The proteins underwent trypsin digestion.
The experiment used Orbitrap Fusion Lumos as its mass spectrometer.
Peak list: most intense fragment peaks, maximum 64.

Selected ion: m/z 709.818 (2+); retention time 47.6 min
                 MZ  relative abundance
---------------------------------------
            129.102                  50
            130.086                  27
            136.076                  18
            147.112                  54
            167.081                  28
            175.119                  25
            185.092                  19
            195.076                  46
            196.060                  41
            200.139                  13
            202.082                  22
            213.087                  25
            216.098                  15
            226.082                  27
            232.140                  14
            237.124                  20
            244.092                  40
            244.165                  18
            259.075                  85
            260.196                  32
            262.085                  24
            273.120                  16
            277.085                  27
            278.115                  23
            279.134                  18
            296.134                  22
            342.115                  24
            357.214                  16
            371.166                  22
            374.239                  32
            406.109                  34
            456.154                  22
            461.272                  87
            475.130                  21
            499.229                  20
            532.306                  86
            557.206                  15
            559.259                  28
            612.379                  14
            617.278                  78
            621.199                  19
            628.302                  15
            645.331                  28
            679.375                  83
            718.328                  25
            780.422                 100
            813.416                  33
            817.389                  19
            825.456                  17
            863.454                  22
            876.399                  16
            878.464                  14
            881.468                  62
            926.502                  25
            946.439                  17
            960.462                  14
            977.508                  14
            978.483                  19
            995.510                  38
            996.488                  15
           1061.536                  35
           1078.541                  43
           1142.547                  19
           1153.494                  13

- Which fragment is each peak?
  y1+ +K at 147.11, y2+ +I at 260.20, y3+ +N at 374.24, y4+ +S at 461.27, y5+ +A at 532.31, y6+ +F at 679.38, y7+ +T at 780.42, y8+ +T at 881.47, y9+ +N at 995.51, y10+ +M(+15.99) at 1142.55, b2+ +EM(+15.99) at 277.09, y1-H2O+ at 129.10, y1-NH3+ at 130.09, y3-NH3+ at 357.21, y8-H2O+ at 863.45, y9-H2O+ at 977.51, y9-NH3+ at 978.48, b2-CH4SO+ at 213.09, b2-H2O+ at 259.08, b3-H2O+ at 406.11, b5-H2O+ at 621.20, SN internal at 202.08, NT internal at 216.10, M(+15.99)N internal at 262.09, ASN internal at 273.12

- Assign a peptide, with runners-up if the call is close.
  1. EM(+15.99)M(+15.99)NTTFASNIK | very strong, 99%

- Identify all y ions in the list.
  y1, y2, y3, y4, y5, y6, y7, y8, y9 and y10.

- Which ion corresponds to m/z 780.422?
  The signal at m/z 780.422 corresponds to y7+, namely the last 7 residues (TFASNIK), charge 1+.

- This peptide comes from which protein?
  Probable enoyl-CoA hydratase, mitochondrial (g.32777, A0A1B6FIZ5, Cuerna arida), residues 101 to 112.

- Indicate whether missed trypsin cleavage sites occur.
  None were missed.